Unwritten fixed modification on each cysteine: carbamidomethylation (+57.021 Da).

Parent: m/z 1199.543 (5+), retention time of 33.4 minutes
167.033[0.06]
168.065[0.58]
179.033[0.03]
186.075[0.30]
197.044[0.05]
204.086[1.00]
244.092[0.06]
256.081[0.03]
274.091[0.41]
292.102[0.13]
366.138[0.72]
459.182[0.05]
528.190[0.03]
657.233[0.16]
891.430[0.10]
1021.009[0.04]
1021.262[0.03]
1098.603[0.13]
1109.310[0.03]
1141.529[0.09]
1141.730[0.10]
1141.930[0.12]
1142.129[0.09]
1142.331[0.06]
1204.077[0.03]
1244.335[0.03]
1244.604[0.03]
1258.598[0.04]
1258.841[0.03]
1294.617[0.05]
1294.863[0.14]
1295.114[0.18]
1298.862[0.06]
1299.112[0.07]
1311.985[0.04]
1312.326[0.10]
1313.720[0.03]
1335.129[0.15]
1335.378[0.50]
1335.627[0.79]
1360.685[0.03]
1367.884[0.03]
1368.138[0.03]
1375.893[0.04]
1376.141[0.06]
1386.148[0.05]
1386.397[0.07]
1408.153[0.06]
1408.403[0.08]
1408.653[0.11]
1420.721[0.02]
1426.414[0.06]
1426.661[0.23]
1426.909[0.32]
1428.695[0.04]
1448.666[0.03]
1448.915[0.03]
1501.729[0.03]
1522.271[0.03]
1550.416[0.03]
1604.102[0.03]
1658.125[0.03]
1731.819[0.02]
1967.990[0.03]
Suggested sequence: unassigned
Neutral mass: 5992.679 Da

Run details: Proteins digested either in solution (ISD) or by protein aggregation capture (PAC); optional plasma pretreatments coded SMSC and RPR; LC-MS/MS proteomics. The protease used was trypsin. Fragmentation: HCD.